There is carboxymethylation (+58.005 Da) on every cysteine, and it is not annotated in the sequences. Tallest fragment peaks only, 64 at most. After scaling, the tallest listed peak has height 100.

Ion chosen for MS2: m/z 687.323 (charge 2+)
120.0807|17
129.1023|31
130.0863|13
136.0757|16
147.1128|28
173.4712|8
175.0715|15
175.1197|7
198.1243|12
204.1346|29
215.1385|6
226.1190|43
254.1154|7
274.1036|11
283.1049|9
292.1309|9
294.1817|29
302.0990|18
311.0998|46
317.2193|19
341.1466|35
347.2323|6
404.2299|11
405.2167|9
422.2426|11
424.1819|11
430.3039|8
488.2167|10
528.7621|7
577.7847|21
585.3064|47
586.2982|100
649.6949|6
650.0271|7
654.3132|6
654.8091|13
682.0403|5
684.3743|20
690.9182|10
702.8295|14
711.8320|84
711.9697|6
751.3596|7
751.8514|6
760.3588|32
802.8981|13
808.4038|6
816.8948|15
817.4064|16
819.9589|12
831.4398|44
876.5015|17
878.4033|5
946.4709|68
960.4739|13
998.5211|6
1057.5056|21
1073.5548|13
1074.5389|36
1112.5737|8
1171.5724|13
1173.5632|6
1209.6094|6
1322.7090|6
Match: DSPQDFVYQFK
Conf.: 99%
Alternative assignments: none
Monoisotopic mass: 1372.6299 Da | Intensity explained: 56% | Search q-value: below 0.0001 | Neutral mass: 1372.631 Da
Annotated peaks:
120.0807	imm. F
129.1023	y1-H2O
130.0863	y1-NH3
136.0757	imm. Y
147.1128	y1
175.0715	a2
198.1243	int(PQ-CO)
226.1190	int(PQ)
292.1309	int(YQ)
294.1817	y2
341.1466	int(PQD)
404.2299	y3-H2O
405.2167	y3-NH3
422.2426	y3
488.2167	int(PQDF)
528.7621	y8-H2O^2+
577.7847	y9-NH3^2+
585.3064	y4
586.2982	y9^2+
684.3743	y5
831.4398	y6
946.4709	y7
1057.5056	y8-NH3
1074.5389	y8
1171.5724	y9

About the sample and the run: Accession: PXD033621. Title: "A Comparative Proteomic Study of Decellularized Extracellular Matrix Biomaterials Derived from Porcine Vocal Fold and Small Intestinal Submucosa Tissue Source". Origin (species): Sus scrofa. Experimental condition: material: vocal fold; treatment: decellularized. Proteolysis was carried out with trypsin. For these measurements the instrument was Orbitrap Fusion.